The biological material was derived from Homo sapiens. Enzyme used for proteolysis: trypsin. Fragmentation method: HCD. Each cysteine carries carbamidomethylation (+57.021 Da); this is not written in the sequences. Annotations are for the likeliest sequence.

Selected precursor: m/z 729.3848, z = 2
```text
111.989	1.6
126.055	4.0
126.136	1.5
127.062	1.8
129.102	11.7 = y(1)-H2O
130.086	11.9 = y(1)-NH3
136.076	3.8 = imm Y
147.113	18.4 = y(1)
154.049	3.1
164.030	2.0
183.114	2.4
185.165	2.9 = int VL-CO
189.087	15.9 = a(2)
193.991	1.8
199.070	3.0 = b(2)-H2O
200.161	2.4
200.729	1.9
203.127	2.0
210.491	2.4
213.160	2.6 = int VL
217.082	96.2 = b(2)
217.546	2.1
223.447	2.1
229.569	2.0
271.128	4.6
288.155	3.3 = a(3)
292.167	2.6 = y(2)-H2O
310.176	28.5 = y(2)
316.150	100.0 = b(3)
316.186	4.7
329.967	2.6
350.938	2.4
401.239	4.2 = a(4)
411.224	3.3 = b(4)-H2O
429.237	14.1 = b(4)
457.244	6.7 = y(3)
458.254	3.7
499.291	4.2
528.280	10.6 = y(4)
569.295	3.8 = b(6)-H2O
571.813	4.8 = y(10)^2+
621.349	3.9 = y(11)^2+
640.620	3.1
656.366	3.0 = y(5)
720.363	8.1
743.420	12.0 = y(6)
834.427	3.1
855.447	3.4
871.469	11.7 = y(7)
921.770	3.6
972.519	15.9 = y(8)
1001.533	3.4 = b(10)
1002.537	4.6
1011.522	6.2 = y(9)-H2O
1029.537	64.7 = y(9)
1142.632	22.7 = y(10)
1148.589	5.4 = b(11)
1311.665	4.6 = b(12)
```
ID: SEVLGTQSKAFYK - 99%
Chemical formula: C66H104N16O21
Calculated mass: 1456.7562 Da
Precursor mass error: -0.8 ppm
Explained intensity: 86%
Bonds covered: 11 of 12
Organism: Homo sapiens
Measured neutral mass: 1456.755 Da